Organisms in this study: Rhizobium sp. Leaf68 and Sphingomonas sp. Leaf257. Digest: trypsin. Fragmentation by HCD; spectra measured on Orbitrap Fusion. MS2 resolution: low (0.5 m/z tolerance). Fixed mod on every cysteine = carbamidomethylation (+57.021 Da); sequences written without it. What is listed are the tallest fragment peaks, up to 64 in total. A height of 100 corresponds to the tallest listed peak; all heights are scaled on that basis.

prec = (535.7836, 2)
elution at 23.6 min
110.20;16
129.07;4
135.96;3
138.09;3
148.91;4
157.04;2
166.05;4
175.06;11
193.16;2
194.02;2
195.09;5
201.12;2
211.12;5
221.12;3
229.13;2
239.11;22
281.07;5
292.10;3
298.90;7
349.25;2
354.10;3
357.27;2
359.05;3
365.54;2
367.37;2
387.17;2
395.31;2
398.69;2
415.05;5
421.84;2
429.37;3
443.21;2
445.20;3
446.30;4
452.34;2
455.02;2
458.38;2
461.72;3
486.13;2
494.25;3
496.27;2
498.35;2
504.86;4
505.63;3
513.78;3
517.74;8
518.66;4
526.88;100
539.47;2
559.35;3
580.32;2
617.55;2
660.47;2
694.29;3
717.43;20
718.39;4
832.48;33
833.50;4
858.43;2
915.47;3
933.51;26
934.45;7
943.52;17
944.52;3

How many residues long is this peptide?
It has 10 residues.

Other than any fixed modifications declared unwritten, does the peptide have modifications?
None.

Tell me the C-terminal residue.
R = arginine.

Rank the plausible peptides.
HTDGTISIAR (very strong, 99%)

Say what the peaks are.
175.06 [y(1)]; 446.30 [y(4)]; 559.35 [y(5)]; 717.43 [y(7)]; 832.48 [y(8)]; 933.51 [y(9)]; 239.11 [b(2)]; 354.10 [b(3)]; 157.04 [y(1)-H2O]; 229.13 [y(2)-NH3]; 915.47 [y(9)-H2O]; 221.12 [b(2)-H2O]; 494.25 [b(5)-H2O]; 694.29 [b(7)-H2O]; 211.12 [a(2)]; 526.88 [prec-H2O^2+]; 718.39 [y(7) isotope]; 833.50 [y(8) isotope]; 934.45 [y(9) isotope]

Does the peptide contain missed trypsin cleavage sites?
No, none.

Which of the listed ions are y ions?
y1, y4, y5, y7, y8 and y9.

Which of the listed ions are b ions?
b2 and b3.

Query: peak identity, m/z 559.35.
The peak at m/z 559.35 is the ion y(5), which here means the last 5 residues (ISIAR), charge 1+.